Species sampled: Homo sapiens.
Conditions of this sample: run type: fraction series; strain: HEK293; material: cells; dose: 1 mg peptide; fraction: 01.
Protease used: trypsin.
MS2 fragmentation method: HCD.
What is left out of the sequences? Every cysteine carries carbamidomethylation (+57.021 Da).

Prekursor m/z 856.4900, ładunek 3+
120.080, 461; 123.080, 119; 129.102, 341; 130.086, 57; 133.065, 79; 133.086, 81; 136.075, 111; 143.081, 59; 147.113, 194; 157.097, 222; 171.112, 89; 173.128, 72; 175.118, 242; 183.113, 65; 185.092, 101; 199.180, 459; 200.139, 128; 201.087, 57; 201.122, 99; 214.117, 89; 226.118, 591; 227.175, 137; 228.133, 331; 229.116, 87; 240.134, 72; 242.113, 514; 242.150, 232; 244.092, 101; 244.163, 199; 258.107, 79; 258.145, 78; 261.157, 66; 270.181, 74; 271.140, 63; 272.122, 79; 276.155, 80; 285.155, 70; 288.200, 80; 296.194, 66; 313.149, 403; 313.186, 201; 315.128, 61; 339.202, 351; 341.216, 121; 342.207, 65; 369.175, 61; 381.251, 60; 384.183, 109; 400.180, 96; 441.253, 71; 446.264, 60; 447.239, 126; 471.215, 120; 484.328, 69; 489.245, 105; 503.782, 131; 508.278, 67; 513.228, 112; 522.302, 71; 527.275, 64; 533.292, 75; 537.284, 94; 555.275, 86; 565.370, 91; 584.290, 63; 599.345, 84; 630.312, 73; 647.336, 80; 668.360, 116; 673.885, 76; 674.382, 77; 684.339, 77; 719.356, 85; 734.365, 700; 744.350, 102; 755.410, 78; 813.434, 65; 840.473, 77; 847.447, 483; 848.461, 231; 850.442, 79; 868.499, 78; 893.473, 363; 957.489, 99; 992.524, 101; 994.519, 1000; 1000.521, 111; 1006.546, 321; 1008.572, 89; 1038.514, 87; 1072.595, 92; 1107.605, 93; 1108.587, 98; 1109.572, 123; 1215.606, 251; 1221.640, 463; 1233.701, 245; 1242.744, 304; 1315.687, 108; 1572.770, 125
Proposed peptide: LIPQLPTLENLLNIFISNSGIEK at M+1 0.75; alternatively LIPQLPTLEN(deam)LLNIFISNSGIEK 0.10
Peak identities, assuming the first: imm. F at 120.08, y1-H2O at 129.10, y1-NH3 at 130.09, y1 at 147.11, a2 at 199.18, b2 at 227.18, y2-H2O at 258.15, y2 at 276.16, int(IPQ) at 339.20, int(NLL) at 341.22, y4 at 446.26, y9-NH3(2+) at 489.25, y5 at 533.29, int(PTLEN) at 555.28, b5 at 565.37, y6-NH3 at 630.31, y6 at 647.34, int(PTLENL) at 668.36, y7 at 734.37, y8 at 847.45, y9 at 994.52, y10 at 1107.61, y11 at 1221.64